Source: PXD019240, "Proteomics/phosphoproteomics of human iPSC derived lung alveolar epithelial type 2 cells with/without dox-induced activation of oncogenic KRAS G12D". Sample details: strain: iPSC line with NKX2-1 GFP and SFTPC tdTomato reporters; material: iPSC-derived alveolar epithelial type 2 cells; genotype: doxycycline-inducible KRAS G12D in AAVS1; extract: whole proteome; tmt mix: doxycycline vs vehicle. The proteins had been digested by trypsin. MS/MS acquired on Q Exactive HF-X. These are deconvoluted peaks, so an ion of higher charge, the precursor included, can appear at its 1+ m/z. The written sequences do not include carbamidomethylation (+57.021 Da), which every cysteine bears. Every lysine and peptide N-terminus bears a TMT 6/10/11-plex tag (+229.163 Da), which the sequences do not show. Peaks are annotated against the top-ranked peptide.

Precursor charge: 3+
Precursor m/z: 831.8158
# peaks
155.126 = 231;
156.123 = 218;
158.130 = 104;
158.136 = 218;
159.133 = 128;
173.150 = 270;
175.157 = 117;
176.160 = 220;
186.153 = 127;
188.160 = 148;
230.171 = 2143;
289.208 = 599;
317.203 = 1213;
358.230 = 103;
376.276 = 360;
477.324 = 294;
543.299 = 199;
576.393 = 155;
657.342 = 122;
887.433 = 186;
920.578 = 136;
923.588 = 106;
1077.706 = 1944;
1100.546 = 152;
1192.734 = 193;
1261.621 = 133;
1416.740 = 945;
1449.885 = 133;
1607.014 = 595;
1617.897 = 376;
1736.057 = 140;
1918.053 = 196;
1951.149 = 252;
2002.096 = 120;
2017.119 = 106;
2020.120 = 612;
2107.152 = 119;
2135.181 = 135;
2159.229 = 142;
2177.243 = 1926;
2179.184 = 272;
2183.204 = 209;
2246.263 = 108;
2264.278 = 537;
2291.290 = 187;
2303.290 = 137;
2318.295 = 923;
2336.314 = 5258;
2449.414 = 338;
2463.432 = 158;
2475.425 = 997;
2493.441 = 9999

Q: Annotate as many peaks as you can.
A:
y1 +K 376.276
y2 +T 477.324
y3 +V 576.393
y6 +GSK 1077.706
y7 +D 1192.734
y9 +GK 1607.014
y10 +E 1736.057
y12 +NT 1951.149
y14 +PE 2177.243
b1 +S 317.203
b3 +PE 543.299
b4 +N 657.342
b6 +TE 887.433
b9 +GKD 1416.740
b12 +GSK 1918.053
b13 +V 2017.119
y14-H2O 2159.229
a1 289.208
prec 2493.441
tag ion 230.171

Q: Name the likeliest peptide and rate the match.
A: SPENTEGKDGSKVTK
How sure: secure
Also possible: none

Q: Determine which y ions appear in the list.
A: y1, y2, y3, y6, y7, y9, y10, y12 and y14.

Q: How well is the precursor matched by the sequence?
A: A theoretical m/z of 831.8159 puts the error at -0.1 ppm.